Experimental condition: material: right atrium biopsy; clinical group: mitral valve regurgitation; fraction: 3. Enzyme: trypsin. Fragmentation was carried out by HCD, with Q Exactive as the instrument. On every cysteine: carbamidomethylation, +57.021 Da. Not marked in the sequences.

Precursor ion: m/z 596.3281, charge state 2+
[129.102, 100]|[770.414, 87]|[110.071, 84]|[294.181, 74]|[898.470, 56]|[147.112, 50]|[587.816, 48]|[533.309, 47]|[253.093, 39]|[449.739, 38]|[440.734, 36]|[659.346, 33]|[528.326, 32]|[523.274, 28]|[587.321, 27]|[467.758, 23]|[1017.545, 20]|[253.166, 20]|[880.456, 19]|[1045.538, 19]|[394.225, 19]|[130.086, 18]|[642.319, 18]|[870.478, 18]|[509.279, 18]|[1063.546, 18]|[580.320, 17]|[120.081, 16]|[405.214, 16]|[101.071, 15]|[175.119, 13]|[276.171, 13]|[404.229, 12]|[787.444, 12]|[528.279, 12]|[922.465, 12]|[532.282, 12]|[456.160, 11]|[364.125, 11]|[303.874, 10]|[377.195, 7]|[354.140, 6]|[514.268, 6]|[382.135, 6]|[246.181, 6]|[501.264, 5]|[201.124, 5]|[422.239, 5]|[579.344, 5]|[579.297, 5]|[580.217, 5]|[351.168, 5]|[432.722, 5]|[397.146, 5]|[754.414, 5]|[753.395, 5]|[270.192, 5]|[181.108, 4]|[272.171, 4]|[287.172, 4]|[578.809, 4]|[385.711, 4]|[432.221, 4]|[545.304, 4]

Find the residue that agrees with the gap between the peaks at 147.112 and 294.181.
Between the peaks lies a gap of 147.069, matching phenylalanine (F), for which the residue mass is 147.068.

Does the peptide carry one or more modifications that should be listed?
No reportable modification.

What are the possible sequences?
LREENKQFK (0.99)

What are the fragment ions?
101.071 is immonium Q | 120.081 is immonium F | 129.102 is y1-H2O | 130.086 is y1-NH3 | 147.112 is y1 | 253.166 is b2-NH3 | 270.192 is b2 | 276.171 is y2-H2O | 294.181 is y2 | 377.195 is b6-NH3^2 | 385.711 is b6^2 | 404.229 is y3-H2O | 405.214 is y3-NH3 | 422.239 is y3 | 440.734 is b7-H2O^2 | 449.739 is b7^2 | 514.268 is b8-H2O^2 | 523.274 is b8^2 | 528.279 is b4 | 533.309 is y4-NH3 | 587.321 is p-H2O^2 | 587.816 is p-NH3^2 | 642.319 is b5 | 753.395 is b6-NH3 | 770.414 is b6 | 870.478 is a7 | 880.456 is b7-H2O | 898.470 is b7 | 922.465 is y7 | 1017.545 is a8 | 1045.538 is b8

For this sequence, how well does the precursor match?
Computed m/z 596.3277, giving +0.7 ppm error.

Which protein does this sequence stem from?
Vesicle-associated membrane protein-associated protein B/C (VAPB, O95292), residues 183 to 191.

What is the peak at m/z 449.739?
m/z 449.739 is due to b7^2, that is, the first 7 residues (LREENKQ), charge 2+.

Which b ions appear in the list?
b2, b4, b5, b6, b7 and b8.